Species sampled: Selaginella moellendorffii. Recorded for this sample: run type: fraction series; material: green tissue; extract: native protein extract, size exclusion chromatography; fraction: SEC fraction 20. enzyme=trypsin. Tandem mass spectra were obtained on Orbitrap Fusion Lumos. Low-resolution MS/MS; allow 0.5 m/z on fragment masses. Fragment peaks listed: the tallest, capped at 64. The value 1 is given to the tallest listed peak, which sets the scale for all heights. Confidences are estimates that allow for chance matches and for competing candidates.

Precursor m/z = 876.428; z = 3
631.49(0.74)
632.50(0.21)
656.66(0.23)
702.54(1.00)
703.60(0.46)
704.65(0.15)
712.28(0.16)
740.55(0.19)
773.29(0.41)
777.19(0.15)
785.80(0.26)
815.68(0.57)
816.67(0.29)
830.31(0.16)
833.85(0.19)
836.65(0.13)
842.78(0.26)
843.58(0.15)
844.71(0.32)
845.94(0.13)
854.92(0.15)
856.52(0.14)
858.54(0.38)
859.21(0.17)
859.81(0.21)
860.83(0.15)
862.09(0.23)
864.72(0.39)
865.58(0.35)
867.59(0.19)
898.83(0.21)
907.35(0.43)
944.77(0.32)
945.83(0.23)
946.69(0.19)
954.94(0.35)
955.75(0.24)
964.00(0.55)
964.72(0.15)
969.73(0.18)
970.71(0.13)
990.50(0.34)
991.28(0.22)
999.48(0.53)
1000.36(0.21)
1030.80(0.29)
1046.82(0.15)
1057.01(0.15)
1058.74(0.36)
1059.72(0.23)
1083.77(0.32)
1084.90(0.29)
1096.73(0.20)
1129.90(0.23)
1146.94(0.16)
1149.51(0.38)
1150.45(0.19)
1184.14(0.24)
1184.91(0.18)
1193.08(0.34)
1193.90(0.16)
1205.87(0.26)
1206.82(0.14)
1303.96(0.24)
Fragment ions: y6 631.49, y7 702.54, y8 815.68, y10 1058.74, y11 1205.87, y14^2 773.29, y15^2 830.31, b6 740.55, b8 969.73, b9 1083.77, b12^2 712.28, b13^2 785.80, b14^2 842.78, b15^2 907.35, b17^2 999.48, b20^2 1149.51, y9 or y17^2 944.77, y6 M+1 632.50, y7 M+1 703.60, y8 M+1 816.67, b8 M+1 970.71, y10 M+1 1059.72, y11 M+1 1206.82
Top candidate: FKAETYTQNPELFNELAN[+0.9840]GQSPK 80% / FKAETYTQNPELFNELANGQ[+0.9840]SPK 5%
Organism: Selaginella moellendorffii | Measured neutral mass: 2626.262 Da